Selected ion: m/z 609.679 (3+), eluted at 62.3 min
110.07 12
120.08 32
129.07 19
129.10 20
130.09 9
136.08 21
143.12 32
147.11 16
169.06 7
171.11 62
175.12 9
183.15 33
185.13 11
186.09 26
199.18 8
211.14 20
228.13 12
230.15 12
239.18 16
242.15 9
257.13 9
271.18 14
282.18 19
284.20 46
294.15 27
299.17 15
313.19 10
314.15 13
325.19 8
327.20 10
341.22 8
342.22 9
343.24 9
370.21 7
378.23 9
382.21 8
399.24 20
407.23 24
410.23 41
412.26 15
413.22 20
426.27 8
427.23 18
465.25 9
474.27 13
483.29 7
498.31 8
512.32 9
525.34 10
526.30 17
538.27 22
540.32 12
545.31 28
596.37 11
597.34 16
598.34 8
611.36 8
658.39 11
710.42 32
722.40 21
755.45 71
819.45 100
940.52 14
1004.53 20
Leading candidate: VAILGAAGGIGQPLAMLM[Oxidation]K
Assignment confidence: firm
Alternatives: n/a
Chemical formula: C81H143N21O22S2 | Explained intensity: 64% | Bonds covered: 11 of 18 | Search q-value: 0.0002 | Measured neutral mass: 1826.015 Da | Stretches of unproven order: V1-A2, L4-A6, A7-G9, G11-Q12, L14-A15
Fragment annotation:
110.07 12 n/a
120.08 32 n/a
129.07 19 n/a
129.10 20 y1-H2O
130.09 9 y1-NH3
136.08 21 n/a
143.12 32 a2
147.11 16 y1
169.06 7 n/a
171.11 62 b2
175.12 9 n/a
183.15 33 n/a
185.13 11 n/a
186.09 26 internal AGG
199.18 8 n/a
211.14 20 n/a
228.13 12 internal GGI
230.15 12 y2-CH4SO
239.18 16 n/a
242.15 9 internal LGA
257.13 9 internal GAAG
271.18 14 n/a
282.18 19 internal PLA
284.20 46 b3
294.15 27 y2
299.17 15 internal IGQ
313.19 10 internal LGAA
314.15 13 n/a
325.19 8 n/a
327.20 10 n/a
341.22 8 n/a
342.22 9 n/a
343.24 9 y3-CH4SO
370.21 7 n/a
378.23 9 y7-CH4SO++
382.21 8 n/a
399.24 20 n/a
407.23 24 y3
410.23 41 y7++
412.26 15 n/a
413.22 20 n/a
426.27 8 n/a
427.23 18 n/a
465.25 9 n/a
474.27 13 y4-CH4SO
483.29 7 n/a
498.31 8 n/a
512.32 9 n/a
525.34 10 b6
526.30 17 internal PLAML
538.27 22 y4
540.32 12 n/a
545.31 28 y5-CH4SO
596.37 11 n/a
597.34 16 n/a
598.34 8 n/a
611.36 8 n/a
658.39 11 y6-CH4SO
710.42 32 b9
722.40 21 y6
755.45 71 y7-CH4SO
819.45 100 y7
940.52 14 y9-CH4SO
1004.53 20 y9

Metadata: The protease used was trypsin. For these spectra the fragmentation method was HCD.